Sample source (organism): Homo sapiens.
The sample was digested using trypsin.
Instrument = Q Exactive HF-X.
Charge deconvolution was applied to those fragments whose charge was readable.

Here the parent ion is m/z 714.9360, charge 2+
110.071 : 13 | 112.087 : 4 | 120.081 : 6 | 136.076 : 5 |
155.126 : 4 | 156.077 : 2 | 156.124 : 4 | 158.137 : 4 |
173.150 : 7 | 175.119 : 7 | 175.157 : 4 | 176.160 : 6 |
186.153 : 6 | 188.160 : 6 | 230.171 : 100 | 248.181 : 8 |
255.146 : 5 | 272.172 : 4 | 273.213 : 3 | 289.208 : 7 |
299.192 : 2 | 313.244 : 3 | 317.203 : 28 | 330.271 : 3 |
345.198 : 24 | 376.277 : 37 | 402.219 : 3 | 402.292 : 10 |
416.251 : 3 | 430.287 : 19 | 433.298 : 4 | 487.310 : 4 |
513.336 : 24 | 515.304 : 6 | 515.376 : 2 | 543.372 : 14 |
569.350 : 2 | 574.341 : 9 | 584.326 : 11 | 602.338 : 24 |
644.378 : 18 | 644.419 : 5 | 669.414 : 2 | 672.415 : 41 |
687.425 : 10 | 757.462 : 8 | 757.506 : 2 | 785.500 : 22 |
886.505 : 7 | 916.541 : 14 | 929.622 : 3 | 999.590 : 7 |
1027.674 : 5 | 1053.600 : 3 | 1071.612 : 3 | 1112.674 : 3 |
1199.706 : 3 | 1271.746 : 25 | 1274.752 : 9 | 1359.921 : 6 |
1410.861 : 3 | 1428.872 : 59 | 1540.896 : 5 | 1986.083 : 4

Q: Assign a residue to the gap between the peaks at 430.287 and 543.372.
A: Peak-to-peak difference 113.085; matches leucine or isoleucine (L/I), residue mass 113.084.

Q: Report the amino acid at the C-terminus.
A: Lysine, written K.

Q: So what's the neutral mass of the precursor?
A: 1427.857 Da, which is the difference m/z − 1.00728 multiplied by 2.

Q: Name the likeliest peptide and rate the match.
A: (tmt)-SILEIMHK(tmt) - 0.99

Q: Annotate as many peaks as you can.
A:
intact tag: 230.171
prec: 1428.872
b4: 672.415
y1: 376.277
b1: 317.203
y2: 513.336
b5: 785.500
b2: 430.287
y3: 644.378
b3: 543.372
b6: 916.541
imm(H): 110.071
a2: 402.292
y4: 757.462
y6: 999.590
y5: 886.505
a1: 289.208
a4: 644.419
b7: 1053.600
y7: 1112.674
a3: 515.376
a5: 757.506